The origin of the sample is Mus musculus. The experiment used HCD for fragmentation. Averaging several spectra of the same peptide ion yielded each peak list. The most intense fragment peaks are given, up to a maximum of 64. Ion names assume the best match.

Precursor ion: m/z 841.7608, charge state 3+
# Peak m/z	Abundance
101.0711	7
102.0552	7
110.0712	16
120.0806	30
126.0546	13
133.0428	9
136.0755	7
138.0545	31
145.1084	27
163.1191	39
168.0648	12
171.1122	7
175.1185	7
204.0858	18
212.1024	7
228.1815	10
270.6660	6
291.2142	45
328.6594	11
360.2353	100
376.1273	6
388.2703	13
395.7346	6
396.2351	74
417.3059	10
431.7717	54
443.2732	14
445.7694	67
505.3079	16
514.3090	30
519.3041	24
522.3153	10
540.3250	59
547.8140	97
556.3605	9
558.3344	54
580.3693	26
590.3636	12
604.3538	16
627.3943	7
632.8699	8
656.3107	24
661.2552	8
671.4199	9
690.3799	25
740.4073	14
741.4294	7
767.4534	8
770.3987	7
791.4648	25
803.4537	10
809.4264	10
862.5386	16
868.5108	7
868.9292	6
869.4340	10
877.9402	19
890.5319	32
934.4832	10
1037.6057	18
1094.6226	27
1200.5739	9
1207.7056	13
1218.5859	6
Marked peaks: 360.2353 is y2-98; 547.8140 is b7^2; 396.2351 is b4^2; 445.7694 is b5^2; 558.3344 is y4-98; 291.2142 is y1; 890.5319 is b5; 120.0806 is imm(F); 1094.6226 is b7; 145.1084 is whole tag; 580.3693 is b2; 690.3799 is b10^2; 791.4648 is b4; 519.3041 is b6^2; 656.3107 is y4; 877.9402 is b13^2; 1037.6057 is b6; 604.3538 is b8^2; 862.5386 is a5; 1207.7056 is b8; 328.6594 is y4^2; 869.4340 is b13-17^2; 417.3059 is b1; 934.4832 is b14^2; 133.0428 is imm(C(cam)); 671.4199 is y5-98; 632.8699 is b9^2; 136.0755 is imm(Y); 770.3987 is b11^2; 212.1024 is int PN; 171.1122 is int GI; 376.1273 is int C[+57.0215]TN; 868.9292 is b13-18^2; 1218.5859 is y10-98
Suggested sequence: [+144.1021]-K[+144.1021]YPNVFGIGDC[+57.0215]TNLPTS[+79.9663]K[+144.1021] (high, 98%)
Mods: an iTRAQ 4-plex tag on the N-terminus, an iTRAQ 4-plex tag on K1, carbamidomethylation on C11, phosphorylation on S17 and an iTRAQ 4-plex tag on K18
Share of listed intensity explained: 65%
Species: Mus musculus
Order not fixed by the main ion series: P3-N4, T12-N13, P15-S17